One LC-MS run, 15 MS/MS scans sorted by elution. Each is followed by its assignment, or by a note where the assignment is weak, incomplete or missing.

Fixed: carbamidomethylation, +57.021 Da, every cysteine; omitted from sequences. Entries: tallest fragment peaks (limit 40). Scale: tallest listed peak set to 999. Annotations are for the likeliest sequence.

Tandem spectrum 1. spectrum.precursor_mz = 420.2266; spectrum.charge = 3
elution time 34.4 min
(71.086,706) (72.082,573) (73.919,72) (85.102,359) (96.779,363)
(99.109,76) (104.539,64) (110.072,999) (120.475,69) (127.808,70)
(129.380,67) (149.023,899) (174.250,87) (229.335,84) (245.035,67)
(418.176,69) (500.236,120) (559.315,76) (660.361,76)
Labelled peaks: 72.082 immonium V; 110.072 immonium H; 500.236 b4; 559.315 y5; 660.361 y6
Match: HPQHVTEAALR
Assignment confidence: 90%

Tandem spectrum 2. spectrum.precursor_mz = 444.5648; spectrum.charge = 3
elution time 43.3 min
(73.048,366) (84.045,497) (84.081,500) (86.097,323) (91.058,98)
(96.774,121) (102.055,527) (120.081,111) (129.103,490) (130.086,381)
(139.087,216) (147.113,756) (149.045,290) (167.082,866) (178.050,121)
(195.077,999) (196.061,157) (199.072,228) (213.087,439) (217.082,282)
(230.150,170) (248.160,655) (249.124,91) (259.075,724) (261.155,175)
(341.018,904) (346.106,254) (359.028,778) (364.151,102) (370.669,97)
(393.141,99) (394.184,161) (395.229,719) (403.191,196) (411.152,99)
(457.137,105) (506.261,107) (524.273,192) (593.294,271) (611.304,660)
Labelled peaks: 84.045 immonium E-H2O; 84.081 immonium K-NH3; 86.097 immonium L/I; 102.055 immonium E; 129.103 y1-H2O; 130.086 y1-NH3; 147.113 y1; 261.155 y2; 593.294 b11++
Match: KNDLSEAEAINK
Assignment confidence: 60%

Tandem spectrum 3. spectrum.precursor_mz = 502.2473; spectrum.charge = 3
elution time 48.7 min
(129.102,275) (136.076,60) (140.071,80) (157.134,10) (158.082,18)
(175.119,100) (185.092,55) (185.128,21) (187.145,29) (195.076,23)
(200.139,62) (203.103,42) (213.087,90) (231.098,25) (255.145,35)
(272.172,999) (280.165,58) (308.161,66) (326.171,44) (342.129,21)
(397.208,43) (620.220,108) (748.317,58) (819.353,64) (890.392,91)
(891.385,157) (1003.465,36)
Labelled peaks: 136.076 immonium Y; 157.134 int(LA-CO); 175.119 y1; 185.128 int(LA); 200.139 int(AK); 203.103 a2; 213.087 b2-H2O; 231.098 b2; 255.145 y2-NH3; 272.172 y2; 326.171 b3-H2O; 342.129 int(PDE); 397.208 b4-H2O; 620.220 int(PDEYD); 891.385 y7
Match: ETLAAKPDEYDPR
Assignment confidence: 90%

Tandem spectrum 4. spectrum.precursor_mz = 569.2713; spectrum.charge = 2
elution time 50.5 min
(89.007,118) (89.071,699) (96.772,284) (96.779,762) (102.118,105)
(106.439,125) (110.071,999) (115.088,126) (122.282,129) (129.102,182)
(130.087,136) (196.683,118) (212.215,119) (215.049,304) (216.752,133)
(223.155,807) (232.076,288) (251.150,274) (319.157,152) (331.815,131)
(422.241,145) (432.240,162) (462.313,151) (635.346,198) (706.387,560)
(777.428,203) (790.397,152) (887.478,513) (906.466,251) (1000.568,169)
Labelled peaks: 129.102 y1-H2O; 130.087 y1-NH3; 232.076 b2; 422.241 y4; 635.346 y7; 706.387 y8; 777.428 y9; 906.466 y10
Match: ACEAAAAAFGAK
Assignment confidence: 90%

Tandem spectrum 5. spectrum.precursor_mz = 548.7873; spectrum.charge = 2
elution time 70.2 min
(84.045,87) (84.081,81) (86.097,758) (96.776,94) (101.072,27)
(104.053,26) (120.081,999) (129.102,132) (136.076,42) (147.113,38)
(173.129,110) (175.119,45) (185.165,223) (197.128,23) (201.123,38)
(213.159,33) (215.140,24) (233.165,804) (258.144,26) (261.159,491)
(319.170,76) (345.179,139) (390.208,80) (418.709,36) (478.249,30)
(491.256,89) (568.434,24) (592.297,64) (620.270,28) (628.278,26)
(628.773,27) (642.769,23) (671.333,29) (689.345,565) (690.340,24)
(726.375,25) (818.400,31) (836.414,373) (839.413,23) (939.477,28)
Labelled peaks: 84.045 immonium E-H2O; 84.081 immonium K-NH3; 86.097 immonium L/I; 120.081 immonium F; 129.102 y1-H2O; 147.113 y1; 233.165 a2; 258.144 y2-H2O; 261.159 b2; 345.179 y6++; 418.709 y7++; 478.249 y4; 592.297 y5; 671.333 y6-H2O; 689.345 y6; 818.400 y7-H2O; 836.414 y7
Match: FLFPNTTEK
Assignment confidence: 99%

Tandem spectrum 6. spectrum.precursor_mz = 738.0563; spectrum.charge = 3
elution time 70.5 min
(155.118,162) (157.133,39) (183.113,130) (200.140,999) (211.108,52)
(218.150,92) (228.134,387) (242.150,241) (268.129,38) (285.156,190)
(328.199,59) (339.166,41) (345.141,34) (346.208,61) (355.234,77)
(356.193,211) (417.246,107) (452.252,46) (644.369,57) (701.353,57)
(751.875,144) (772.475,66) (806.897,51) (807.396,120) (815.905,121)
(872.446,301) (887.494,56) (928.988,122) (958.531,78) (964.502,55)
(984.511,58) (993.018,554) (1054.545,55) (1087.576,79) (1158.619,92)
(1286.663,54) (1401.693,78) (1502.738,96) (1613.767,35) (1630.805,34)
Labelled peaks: 200.140 a2; 211.108 b2-NH3; 218.150 y2; 228.134 b2; 242.150 int(LQ); 268.129 b3-NH3; 285.156 b3; 328.199 y3-H2O; 339.166 b4-NH3; 345.141 int(QTD); 346.208 y3; 355.234 int(ILQ); 356.193 b4; 417.246 y4; 452.252 b5-NH3; 644.369 y6; 701.353 y13++; 751.875 y14++; 772.475 y7; 806.897 y15-H2O++; 807.396 y15-NH3++; 815.905 y15++; 872.446 y16++; 887.494 y8; 928.988 y17++; 958.531 y9; 964.502 y18++; 984.511 y19-NH3++; 993.018 y19++; 1054.545 b10; 1087.576 y10; 1158.619 y11; 1286.663 y12; 1401.693 y13; 1502.738 y14; 1613.767 y15-NH3; 1630.805 y15
Match: NIGAILQTDQAEADKNIAQAK
Assignment confidence: 99%

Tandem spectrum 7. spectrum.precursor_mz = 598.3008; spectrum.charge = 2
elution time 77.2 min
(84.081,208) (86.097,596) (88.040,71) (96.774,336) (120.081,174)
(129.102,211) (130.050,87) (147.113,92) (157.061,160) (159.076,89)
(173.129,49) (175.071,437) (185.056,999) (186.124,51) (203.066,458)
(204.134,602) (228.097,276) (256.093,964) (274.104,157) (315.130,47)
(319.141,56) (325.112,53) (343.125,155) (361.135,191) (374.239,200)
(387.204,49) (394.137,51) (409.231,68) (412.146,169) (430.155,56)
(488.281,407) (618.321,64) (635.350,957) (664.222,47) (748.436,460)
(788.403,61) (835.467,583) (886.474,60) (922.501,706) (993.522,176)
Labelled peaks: 84.081 immonium K-NH3; 86.097 immonium L/I; 88.040 a1; 120.081 immonium F; 129.102 y1-H2O; 147.113 y1; 159.076 int(SA); 175.071 a2; 185.056 b2-H2O; 186.124 y2-H2O; 203.066 b2; 204.134 y2; 256.093 b3-H2O; 274.104 b3; 319.141 int(FNG); 343.125 b4-H2O; 361.135 b4; 374.239 y4; 409.231 y8-H2O++; 430.155 b5-H2O; 488.281 y5; 618.321 y6-NH3; 635.350 y6; 748.436 y7; 835.467 y8; 922.501 y9
Match: DSASSIFNGIGK
Assignment confidence: 99%

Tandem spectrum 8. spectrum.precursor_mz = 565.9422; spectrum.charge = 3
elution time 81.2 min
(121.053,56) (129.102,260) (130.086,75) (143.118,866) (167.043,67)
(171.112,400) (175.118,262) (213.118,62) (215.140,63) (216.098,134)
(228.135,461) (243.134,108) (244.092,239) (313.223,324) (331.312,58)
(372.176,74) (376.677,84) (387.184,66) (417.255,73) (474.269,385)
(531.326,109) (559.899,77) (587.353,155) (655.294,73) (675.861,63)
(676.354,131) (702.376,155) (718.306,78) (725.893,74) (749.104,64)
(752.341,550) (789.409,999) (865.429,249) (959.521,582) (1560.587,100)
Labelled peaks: 129.102 y1-H2O; 130.086 y1-NH3; 215.140 a2; 243.134 b2; 372.176 b3; 376.677 y6++; 387.184 y3-H2O; 655.294 y5; 718.306 b6; 752.341 y6; 865.429 y7
Match: LEEMQSILPSYEEK
Assignment confidence: 90%

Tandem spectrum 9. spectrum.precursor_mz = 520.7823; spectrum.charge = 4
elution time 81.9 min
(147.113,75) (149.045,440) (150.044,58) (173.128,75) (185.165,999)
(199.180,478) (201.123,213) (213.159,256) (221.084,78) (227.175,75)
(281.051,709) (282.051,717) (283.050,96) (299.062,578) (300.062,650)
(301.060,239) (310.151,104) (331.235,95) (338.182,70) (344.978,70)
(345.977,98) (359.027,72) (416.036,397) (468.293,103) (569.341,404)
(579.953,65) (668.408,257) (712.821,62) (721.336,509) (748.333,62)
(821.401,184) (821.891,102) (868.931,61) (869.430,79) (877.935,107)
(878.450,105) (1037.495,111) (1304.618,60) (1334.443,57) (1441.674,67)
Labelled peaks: 147.113 y1; 185.165 a2; 213.159 b2; 310.151 int(THA); 331.235 y3; 338.182 int(SIH); 468.293 y4; 569.341 y5; 668.408 y6; 712.821 y12-NH3++; 721.336 y12++; 821.401 y14++; 868.931 y15-H2O++; 869.430 y15-NH3++; 877.935 y15++; 1304.618 y11; 1441.674 y12
Match: VIILSIHDDENYVTHALK
Assignment confidence: 99%

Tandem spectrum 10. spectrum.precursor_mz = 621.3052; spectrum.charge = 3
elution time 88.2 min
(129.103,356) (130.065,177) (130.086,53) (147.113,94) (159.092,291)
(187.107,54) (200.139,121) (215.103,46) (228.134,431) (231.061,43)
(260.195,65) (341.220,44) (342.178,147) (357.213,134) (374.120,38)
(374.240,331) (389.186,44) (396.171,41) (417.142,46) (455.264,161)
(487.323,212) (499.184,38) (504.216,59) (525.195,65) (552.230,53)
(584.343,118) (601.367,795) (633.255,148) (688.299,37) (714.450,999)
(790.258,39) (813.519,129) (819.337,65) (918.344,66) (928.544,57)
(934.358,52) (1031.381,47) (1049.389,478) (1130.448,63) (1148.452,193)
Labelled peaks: 129.103 y1-H2O; 130.086 y1-NH3; 147.113 y1; 159.092 immonium W; 187.107 int(DV-CO); 200.139 int(IN-CO); 215.103 int(DV); 228.134 int(IN); 231.061 int(DD); 260.195 y2; 341.220 int(INI); 342.178 int(NIN); 357.213 y3-NH3; 374.120 int(EDE); 374.240 y3; 389.186 b3; 417.142 int(WDD); 455.264 int(ININ); 487.323 y4; 504.216 b4; 525.195 b8++; 584.343 y5-NH3; 601.367 y5; 633.255 b5; 688.299 b11++; 714.450 y6; 813.519 y7; 819.337 b6; 928.544 y8; 934.358 b7; 1031.381 b8-H2O; 1049.389 b8; 1130.448 b9-H2O; 1148.452 b9
Match: MKEDEWDDVININLK
Assignment confidence: 99%

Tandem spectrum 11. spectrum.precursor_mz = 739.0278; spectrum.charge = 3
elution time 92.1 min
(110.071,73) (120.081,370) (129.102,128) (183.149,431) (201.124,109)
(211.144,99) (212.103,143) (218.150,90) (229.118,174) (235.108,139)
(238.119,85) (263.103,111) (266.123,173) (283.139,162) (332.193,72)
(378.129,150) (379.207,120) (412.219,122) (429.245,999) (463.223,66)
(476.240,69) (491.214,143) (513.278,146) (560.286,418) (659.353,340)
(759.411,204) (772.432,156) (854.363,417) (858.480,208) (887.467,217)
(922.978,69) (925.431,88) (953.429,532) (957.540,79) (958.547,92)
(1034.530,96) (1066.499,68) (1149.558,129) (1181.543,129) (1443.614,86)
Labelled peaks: 110.071 immonium H; 120.081 immonium F; 129.102 y1-H2O; 201.124 y2-NH3; 212.103 int(PN); 218.150 y2; 229.118 int(LD); 235.108 int(DF-CO); 263.103 int(DF); 266.123 b3; 283.139 int(PNA); 332.193 y3; 378.129 int(DFD); 379.207 b4; 412.219 y4-NH3; 429.245 y4; 491.214 int(LDFD); 560.286 y5; 659.353 y6; 772.432 y7; 854.363 b9; 887.467 y8; 925.431 a10; 953.429 b10; 1034.530 y9; 1066.499 b11; 1149.558 y10; 1181.543 b12
Match: AGHITSDDGVLDFDIVMPNAK
Assignment confidence: 99%

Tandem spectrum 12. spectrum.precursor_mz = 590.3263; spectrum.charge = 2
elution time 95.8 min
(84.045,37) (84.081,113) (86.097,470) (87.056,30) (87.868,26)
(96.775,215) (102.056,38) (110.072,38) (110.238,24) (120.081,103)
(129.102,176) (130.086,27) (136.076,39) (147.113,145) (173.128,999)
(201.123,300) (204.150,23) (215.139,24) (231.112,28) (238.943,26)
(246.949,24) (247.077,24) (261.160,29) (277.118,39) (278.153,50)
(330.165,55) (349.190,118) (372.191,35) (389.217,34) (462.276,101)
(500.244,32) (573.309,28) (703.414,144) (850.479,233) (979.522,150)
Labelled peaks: 84.045 immonium E-H2O; 84.081 immonium K-NH3; 86.097 immonium L/I; 102.056 immonium E; 120.081 immonium F; 129.102 y1-H2O; 130.086 y1-NH3; 147.113 y1; 173.128 a2; 201.123 b2; 261.160 int(FL); 277.118 int(EF); 278.153 y2; 330.165 b3; 349.190 y3; 389.217 int(FLQ); 462.276 y4; 573.309 y5-NH3; 703.414 y6; 850.479 y7; 979.522 y8
Match: SLEFLQIAMK
Assignment confidence: 99%

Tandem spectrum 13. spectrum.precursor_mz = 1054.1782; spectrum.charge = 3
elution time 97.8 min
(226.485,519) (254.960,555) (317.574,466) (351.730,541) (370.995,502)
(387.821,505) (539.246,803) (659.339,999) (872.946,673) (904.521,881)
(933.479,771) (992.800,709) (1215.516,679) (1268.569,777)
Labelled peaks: 659.339 b7; 872.946 y14++; 904.521 y7; 992.800 y25+++
Match: AITTASNDQDRQDAIQDFHEVCLILMR
Assignment confidence: 60%

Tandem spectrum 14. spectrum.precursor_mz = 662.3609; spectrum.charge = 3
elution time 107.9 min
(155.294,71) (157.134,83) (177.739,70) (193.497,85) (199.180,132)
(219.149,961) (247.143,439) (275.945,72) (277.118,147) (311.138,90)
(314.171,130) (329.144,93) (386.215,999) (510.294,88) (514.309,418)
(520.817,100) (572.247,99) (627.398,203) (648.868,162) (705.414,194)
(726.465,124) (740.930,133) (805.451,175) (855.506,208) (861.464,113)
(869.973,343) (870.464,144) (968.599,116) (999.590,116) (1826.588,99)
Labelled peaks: 219.149 a2; 247.143 b2; 277.118 int(FE); 311.138 int(EQA-H2O); 314.171 int(EAL); 329.144 int(EQA); 386.215 y4; 514.309 y5; 627.398 y6; 648.868 y12++; 705.414 y13++; 726.465 y7; 740.930 y14++; 805.451 y15++; 855.506 y8; 861.464 y16-NH3++; 869.973 y16++; 968.599 y9
Match: VFEEALEQAIEVLKPGGR
Assignment confidence: 99%

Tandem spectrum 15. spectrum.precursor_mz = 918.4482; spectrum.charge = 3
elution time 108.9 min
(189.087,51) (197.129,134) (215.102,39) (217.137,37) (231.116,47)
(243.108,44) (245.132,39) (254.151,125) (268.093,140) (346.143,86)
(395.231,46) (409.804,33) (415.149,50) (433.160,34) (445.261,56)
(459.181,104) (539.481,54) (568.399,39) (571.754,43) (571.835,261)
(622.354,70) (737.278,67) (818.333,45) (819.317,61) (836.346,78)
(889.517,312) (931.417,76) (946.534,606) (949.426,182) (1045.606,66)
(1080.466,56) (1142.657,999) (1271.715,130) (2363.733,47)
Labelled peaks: 189.087 a2; 197.129 int(PV); 215.102 int(DV); 217.137 int(IM-CO); 231.116 int(MV); 243.108 int(NQ); 245.132 int(IM); 254.151 int(PVG); 346.143 int(MVD); 395.231 y3; 433.160 int(DSTE); 445.261 y8++; 459.181 b4; 571.835 y11++; 622.354 y5; 737.278 b6; 818.333 b7-H2O; 819.317 b7-NH3; 836.346 b7; 889.517 y8; 931.417 b8-H2O; 946.534 y9; 949.426 b8; 1045.606 y10; 1080.466 b9; 1142.657 y11; 1271.715 y12
Match: SENQYDVIMVDSTEPVGPAVNLFTK
Assignment confidence: 99%

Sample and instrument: The study's record names Escherichia coli and Bacillus subtilis subsp. subtilis 6051-HGW. Benchmark for protein-based stable isotope probing: Escherichia coli and Bacillus subtilis pure cultures were grown to saturation labeling with glucose in which 0 to 10% was replaced by single-carbon labeled 13C2 glucose (eight levels, triplicate cultures). Proteomes were measured to test algorithms estimating 13C content of peptides. Proteolysis was carried out with trypsin. Mass spectrometer: Q Exactive Plus. Fragmentation method: HCD.